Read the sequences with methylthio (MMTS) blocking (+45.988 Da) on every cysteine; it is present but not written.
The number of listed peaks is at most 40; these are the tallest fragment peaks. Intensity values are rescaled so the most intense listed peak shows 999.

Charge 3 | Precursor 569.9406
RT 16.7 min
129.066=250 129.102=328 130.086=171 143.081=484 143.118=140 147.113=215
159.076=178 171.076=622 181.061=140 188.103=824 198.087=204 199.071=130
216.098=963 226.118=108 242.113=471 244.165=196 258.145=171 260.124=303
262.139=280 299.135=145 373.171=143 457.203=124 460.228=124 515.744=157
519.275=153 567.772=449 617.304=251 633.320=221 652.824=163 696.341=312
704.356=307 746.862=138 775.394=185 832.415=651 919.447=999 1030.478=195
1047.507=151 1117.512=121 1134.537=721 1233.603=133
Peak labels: y1 (147.113); y2 (262.139); y4 (519.275); y5 (633.320); y6 (704.356); y7 (775.394); y8 (832.415); y9 (919.447); y9(2+) (460.228); y10 (1047.507); y11 (1134.537); y11(2+) (567.772); y12 (1233.603); y12(2+) (617.304); y13(2+) (652.824); y14(2+) (696.341); y15(2+) (746.862); b2 (216.098); y1-H2O (129.102); y1-NH3 (130.086); y3-H2O (373.171); y10-NH3 (1030.478); y10-NH3(2+) (515.744); y11-NH3 (1117.512); b2-H2O (198.087); b2-NH3 (199.071); b3-H2O (299.135); b5-H2O (457.203); a2 (188.103); int. GA (129.066); int. AA (143.081); int. SA (159.076); int. TSA-H2O (242.113); int. KE (258.145); int. TSA (260.124)
Rank 1: NTTSAVSQSGAANKEDK
Estimated confidence: confident, 99%
Mods: none
Theoretical neutral mass: 1706.8071 Da
Precursor error: -4.2 ppm
Matched intensity: 90%
Cleavages seen: 14 of 16
Protein's organism: Marchantia polymorpha
Order not shown by the fragments: N1-T2, K14-E15

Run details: Organism(s): Marchantia polymorpha. For digestion, trypsin was used. Mass spectrometer Orbitrap Exploris 480, fragmentation HCD.